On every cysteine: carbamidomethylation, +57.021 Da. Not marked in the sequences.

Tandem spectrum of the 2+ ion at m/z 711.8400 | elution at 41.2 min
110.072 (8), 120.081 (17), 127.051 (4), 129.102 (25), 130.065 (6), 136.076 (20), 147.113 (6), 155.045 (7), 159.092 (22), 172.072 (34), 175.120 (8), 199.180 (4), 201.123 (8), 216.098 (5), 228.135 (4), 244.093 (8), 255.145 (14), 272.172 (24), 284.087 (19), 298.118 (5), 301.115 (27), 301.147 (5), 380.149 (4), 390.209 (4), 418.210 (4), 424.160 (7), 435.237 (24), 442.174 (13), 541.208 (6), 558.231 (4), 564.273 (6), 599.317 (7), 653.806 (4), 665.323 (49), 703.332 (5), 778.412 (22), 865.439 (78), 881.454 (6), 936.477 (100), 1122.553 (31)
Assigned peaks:
175.120 y1
272.172 y2
435.237 y3
564.273 y4
665.323 y5
778.412 y6
865.439 y7
936.477 y8
1122.553 y9
172.072 b2
301.115 b3
558.231 b5
255.145 y2-17
418.210 y3-17
155.045 b2-17
284.087 b3-17
541.208 b5-17
703.332 parent-17(2+)
201.123 internal SL
216.098 internal NE-28
244.093 internal NE
136.076 Imm-Y
159.092 Imm-W
Proposed sequence: GNEWASLTEYPR
Conf.: almost certain
Mods: none | Elemental formula: C63H91N17O21 | Calculated mass: 1421.6575 Da | Precursor mass error: +5.6 ppm | Intensity explained: 80% | Protein match: DENN domain-containing protein 2D (DENND2D, Q9H6A0) | Location: 108-119 | Species: Homo sapiens | Precursor neutral mass: 1421.665 Da

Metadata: The sample is from Homo sapiens. MS2 fragmentation method: HCD.